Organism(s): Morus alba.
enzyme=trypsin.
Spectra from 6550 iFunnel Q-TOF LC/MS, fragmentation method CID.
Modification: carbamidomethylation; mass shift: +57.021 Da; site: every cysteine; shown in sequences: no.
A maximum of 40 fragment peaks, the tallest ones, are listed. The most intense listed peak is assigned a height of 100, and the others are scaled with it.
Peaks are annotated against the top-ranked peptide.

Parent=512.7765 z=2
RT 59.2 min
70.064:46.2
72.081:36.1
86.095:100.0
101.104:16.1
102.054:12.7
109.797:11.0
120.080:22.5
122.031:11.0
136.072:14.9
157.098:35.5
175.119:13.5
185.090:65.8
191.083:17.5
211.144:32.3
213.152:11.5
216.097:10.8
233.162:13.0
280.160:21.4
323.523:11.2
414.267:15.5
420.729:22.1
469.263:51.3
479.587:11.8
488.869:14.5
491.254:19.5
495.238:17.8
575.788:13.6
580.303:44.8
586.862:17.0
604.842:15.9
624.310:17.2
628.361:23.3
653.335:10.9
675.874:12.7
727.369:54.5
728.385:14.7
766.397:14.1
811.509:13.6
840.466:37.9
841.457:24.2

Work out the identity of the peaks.
immonium P 70.064; immonium L/I 86.095; immonium F 120.080; a2+ 157.098; b2+ 185.090; int. PL 211.144; int. SQ 216.097; b3-H2O+ 280.160; y7++ 420.729; y5+ 580.303; y6+ 727.369

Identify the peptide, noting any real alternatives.
#1 SPLFSQFAK | 99%

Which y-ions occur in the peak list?
y5, y6 and y7.

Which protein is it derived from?
ATP synthase subunit O (L484_012522, W9QMG5, Morus notabilis), residues 138 to 146.